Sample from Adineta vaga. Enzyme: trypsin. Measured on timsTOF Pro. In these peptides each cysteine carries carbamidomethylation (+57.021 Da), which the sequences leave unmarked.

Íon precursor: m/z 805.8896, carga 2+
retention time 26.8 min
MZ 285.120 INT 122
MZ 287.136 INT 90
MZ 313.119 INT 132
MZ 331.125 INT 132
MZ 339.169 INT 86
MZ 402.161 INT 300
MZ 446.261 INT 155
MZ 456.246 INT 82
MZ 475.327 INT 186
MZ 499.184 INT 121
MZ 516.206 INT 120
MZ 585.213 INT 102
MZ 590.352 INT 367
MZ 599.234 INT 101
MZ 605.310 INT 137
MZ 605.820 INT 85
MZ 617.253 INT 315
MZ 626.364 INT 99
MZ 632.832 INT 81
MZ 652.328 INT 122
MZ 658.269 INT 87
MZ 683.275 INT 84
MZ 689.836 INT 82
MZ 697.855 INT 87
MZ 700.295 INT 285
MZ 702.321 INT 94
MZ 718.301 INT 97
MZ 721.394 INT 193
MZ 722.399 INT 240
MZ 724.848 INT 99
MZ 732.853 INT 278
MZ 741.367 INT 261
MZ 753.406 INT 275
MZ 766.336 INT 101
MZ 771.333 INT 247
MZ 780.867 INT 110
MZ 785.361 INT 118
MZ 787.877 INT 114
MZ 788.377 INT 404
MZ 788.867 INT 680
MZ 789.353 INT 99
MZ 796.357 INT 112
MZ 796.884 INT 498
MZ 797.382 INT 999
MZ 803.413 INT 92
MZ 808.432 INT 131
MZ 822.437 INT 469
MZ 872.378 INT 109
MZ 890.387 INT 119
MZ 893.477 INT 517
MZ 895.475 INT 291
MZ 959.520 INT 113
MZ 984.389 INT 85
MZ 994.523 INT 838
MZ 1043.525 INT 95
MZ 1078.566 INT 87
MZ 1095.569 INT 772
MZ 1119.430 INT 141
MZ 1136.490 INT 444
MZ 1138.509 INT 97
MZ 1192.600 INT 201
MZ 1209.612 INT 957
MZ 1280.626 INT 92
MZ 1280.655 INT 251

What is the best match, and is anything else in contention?
(ac)-SSNANTTATMDSIKK
Certainty: very high, 99%

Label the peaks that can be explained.
  797.382 prec-NH3^2
  1209.612 y11
  994.523 y9
  1095.569 y10
  893.477 y8
  796.884 prec-H2O^2
  822.437 y7
  590.352 y5
  617.253 b6
  402.161 b4
  700.295 b7-H2O
  732.853 y14-NH3^2
  741.367 y14^2
  1280.655 y12
  771.333 b8-H2O
  1192.600 y11-NH3
  721.394 y6
  475.327 y4
  1119.430 b11-NH3
  605.310 y11^2
  313.119 b3-H2O
  331.125 b3
  499.184 b5-NH3
  516.206 b5
  890.387 b9
  872.378 b9-H2O
  599.234 b6-H2O
  718.301 b7
  287.136 int ANT
  697.855 y13^2

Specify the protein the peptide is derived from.
Tropomyosin (EDS130_LOCUS26412, A0A814XVR1, Adineta ricciae), residues 2 to 16; number of other genes with the same peptide: 9.

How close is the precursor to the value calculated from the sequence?
By calculation the m/z is 805.8882, which means an error of +1.8 ppm.

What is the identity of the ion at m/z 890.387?
m/z 890.387, ion b9, the first 9 residues (SSNANTTAT), charge 1+.